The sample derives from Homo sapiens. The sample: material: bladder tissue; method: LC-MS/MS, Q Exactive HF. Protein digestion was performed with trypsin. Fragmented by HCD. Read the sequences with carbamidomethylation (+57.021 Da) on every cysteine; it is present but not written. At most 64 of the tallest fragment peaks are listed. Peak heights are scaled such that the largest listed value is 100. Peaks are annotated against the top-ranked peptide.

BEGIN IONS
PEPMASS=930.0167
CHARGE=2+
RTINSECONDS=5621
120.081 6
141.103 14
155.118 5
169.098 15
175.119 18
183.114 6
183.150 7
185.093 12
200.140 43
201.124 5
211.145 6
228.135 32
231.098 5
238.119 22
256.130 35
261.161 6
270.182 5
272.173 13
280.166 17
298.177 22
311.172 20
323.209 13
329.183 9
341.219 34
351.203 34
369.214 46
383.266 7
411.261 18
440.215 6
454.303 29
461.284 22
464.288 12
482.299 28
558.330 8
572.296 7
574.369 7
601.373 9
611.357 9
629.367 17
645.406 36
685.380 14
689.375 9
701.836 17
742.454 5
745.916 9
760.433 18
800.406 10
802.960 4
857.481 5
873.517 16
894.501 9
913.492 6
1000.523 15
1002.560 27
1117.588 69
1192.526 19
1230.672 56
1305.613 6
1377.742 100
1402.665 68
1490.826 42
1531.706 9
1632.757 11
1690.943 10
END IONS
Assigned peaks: 120.08 imm. F | 141.10 a2 | 169.10 b2 | 175.12 y1 | 183.11 int. SI-H2O | 185.09 int. PS | 201.12 int. SI | 228.14 a3 | 238.12 b3-H2O | 256.13 b3 | 261.16 int. IF | 280.17 int. PSI-H2O | 298.18 int. PSI | 341.22 a4 | 351.20 b4-H2O | 369.21 b4 | 411.26 int. PSII | 454.30 a5 | 461.28 y4 | 464.29 b5-H2O | 482.30 b5 | 558.33 int. PSIIF | 574.37 y5 | 601.37 a6 | 611.36 b6-H2O | 629.37 b6 | 645.41 y6 | 689.38 y12^2 | 742.45 b7 | 745.92 y13^2 | 760.43 y7 | 857.48 b8 | 873.52 y8 | 894.50 y16^2 | 1002.56 y9 | 1117.59 y10 | 1230.67 y11 | 1377.74 y12 | 1490.83 y13 | 1690.94 y15
Best candidate: APSIIFIDELDAIGTKR (confidence 99%)
Mods: none; Share of listed intensity explained: 73%; Bonds covered: 14 of 16; Source protein: 26S proteasome regulatory subunit 6A (PSMC3, P17980); Position in protein: 279-295